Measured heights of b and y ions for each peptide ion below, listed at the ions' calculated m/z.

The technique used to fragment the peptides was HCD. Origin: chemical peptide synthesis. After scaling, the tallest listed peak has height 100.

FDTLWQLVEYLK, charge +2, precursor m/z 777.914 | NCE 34
147.113;24(y(1)+) 260.197;24(y(2)+) 263.103;100(b(2)+)
364.150;95(b(3)+) 423.260;36(y(3)+) 477.234;7(b(4)+)
552.303;53(y(4)+) 651.371;33(y(5)+) 663.314;12(b(5)+)
764.455;53(y(6)+) 892.514;44(y(7)+) 1078.593;93(y(8)+)
1191.677;17(y(9)+) 1292.725;13(y(10)+) 1407.752;7(y(11)+)

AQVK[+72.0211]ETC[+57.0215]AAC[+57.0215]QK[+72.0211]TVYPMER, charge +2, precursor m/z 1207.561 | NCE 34
175.119;23(y(1)+) 200.103;48(b(2)+) 299.171;18(b(3)+)
304.162;5(y(2)+) 435.202;4(y(3)+) 499.287;6(b(4)+)
532.255;100(y(4)+) 628.330;4(b(5)+) 695.318;62(y(5)+)
794.387;14(y(6)+) 895.434;27(y(7)+) 1095.550;13(y(8)+)
1223.609;10(y(9)+)

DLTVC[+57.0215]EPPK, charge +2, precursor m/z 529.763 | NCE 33
147.113;12(y(1)+) 229.118;26(b(2)+) 244.166;14(y(2)+)
315.649;1(y(5)++) 330.166;10(b(3)+) 341.218;100(y(3)+)
365.184;2(y(6)++) 415.707;2(y(7)++) 470.261;6(y(4)+)
630.292;46(y(5)+) 729.360;20(y(6)+) 830.408;79(y(7)+)

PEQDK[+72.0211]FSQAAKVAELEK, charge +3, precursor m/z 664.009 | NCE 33
147.113;26(y(1)+) 195.123;28(y(3)++) 227.103;25(b(2)+)
276.155;24(y(2)+) 389.239;36(y(3)+) 470.188;16(b(4)+)
518.282;21(y(4)+) 589.319;100(y(5)+) 688.388;60(y(6)+)

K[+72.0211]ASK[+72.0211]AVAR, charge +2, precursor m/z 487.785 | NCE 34
175.119;11(y(1)+) 246.156;7(y(2)+) 272.160;17(b(2)+)
308.692;1(y(5)++) 345.224;6(y(3)+) 352.208;2(y(6)++)
359.193;11(b(3)+) 387.727;1(y(7)++) 416.262;18(y(4)+)
559.309;1(b(4)+) 616.378;11(y(5)+) 630.346;1(b(5)+)
703.410;100(y(6)+) 774.447;47(y(7)+)

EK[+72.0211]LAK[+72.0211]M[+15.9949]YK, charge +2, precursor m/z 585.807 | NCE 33
147.113;15(y(1)+) 310.176;16(y(2)+) 330.166;33(b(2)+)
364.686;3(y(5)++) 421.228;8(y(6)++) 443.250;7(b(3)+)
457.212;39(y(3)+) 521.286;5(y(7)++) 657.328;46(y(4)+)
714.403;1(b(5)+) 728.365;100(y(5)+) 841.449;94(y(6)+)
1041.565;1(y(7)+)

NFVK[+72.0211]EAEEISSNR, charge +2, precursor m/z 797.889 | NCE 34
175.119;100(y(1)+) 262.119;22(b(2)+) 361.187;17(b(3)+)
463.226;14(y(4)+) 561.303;33(b(4)+) 576.310;10(y(5)+)
610.296;7(b(10)++) 705.353;21(y(6)+) 834.395;10(y(7)+)
905.432;33(y(8)+) 1034.475;36(y(9)+) 1234.591;43(y(10)+)
1333.659;14(y(11)+)